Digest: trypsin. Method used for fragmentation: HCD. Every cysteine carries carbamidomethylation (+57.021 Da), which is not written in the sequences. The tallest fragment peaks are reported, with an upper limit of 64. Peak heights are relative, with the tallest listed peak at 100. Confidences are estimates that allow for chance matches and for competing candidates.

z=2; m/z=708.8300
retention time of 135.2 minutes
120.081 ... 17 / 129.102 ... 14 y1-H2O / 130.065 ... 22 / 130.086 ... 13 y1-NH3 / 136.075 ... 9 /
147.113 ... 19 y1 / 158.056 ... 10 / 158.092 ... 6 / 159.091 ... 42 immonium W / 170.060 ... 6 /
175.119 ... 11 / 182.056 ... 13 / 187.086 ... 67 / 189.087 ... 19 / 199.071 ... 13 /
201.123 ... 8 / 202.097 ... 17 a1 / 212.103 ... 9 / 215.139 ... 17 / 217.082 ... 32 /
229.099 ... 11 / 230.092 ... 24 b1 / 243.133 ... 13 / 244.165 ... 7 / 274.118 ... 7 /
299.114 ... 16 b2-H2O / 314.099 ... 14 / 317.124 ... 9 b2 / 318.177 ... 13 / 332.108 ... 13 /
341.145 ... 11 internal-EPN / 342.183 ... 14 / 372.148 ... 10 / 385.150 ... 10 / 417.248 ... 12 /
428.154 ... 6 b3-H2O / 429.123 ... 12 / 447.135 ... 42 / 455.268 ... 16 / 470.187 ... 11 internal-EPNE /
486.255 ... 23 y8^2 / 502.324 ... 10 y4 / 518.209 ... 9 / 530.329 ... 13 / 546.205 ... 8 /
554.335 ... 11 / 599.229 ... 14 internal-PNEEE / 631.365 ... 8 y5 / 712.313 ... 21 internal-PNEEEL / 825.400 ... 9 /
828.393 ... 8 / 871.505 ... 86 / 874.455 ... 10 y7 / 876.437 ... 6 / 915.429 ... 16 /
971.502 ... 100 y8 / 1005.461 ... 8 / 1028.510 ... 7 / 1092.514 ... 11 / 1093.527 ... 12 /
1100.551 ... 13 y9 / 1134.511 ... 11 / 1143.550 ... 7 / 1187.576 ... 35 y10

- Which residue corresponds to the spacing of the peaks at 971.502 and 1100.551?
  Here the gap is 129.049, a match for glutamate (E) with its residue mass of 129.043.

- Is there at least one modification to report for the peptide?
  Yes, as follows: carbamylation on the N-terminus.

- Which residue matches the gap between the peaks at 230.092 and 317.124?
  Difference 87.032, in line with serine (S) (residue mass 87.032).

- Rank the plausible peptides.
  (carb)-WSEPNEEELIK (confidence 99%)

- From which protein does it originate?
  Flap endonuclease 1 (FEN1, P39748), residues 298 to 308.

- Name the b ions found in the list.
  b1 and b2.

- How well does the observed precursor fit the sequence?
  The computed m/z is 708.8357; the error is therefore -8.1 ppm.